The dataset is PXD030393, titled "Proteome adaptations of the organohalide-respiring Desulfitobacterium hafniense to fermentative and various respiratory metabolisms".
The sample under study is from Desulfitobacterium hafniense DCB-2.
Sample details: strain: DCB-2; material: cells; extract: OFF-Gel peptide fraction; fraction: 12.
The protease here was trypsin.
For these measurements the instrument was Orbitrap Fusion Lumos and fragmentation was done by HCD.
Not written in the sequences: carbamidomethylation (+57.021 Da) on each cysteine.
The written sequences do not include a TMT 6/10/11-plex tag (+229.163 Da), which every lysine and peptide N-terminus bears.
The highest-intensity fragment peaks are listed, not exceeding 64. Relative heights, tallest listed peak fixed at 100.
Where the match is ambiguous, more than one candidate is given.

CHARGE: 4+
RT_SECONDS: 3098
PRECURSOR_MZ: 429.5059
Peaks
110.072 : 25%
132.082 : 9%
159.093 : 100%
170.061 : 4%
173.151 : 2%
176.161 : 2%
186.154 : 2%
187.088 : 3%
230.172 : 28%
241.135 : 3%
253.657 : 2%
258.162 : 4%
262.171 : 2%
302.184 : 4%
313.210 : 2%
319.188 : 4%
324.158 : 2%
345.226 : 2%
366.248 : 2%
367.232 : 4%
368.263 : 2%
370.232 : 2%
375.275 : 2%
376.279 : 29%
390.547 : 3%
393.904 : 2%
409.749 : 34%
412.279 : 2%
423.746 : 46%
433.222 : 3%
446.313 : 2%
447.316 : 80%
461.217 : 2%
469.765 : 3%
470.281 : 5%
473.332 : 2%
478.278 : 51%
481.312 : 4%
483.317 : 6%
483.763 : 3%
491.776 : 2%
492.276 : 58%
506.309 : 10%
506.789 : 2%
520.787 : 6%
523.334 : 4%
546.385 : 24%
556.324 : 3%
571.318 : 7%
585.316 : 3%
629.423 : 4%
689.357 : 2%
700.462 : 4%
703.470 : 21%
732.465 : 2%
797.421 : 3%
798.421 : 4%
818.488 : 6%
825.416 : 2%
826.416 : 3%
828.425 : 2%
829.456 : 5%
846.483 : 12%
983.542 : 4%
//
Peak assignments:
m/z 376.279: y1
m/z 447.316: y2
m/z 546.385: y3
m/z 732.465: y4
m/z 367.232: b1
m/z 523.334: b2
m/z 262.171: b2^2+
m/z 846.483: b5
m/z 423.746: b5^2+
m/z 983.542: b6
m/z 492.276: b6^2+
m/z 585.316: b7^2+
m/z 390.547: b7^3+
m/z 506.309: b2-17
m/z 253.657: b2-17^2+
m/z 302.184: b3-17^2+
m/z 829.456: b5-17
m/z 483.763: b6-17^2+
m/z 818.488: a5
m/z 324.158: int(PPE)
m/z 461.217: int(PPEH)
m/z 110.072: Imm-H
m/z 159.093: Imm-W
m/z 230.172: whole tag
Sequences that fit:
1) HRPPEHWVAK (confidence 0.99)
Modifications: only the fixed ones | Monoisotopic mass: 1713.9833 Da | Share of listed intensity explained: 67% | Protein: Golgi phosphoprotein 3 (Dhaf_0784, B8FWW2) | Residues the ladder does not order: P3-E5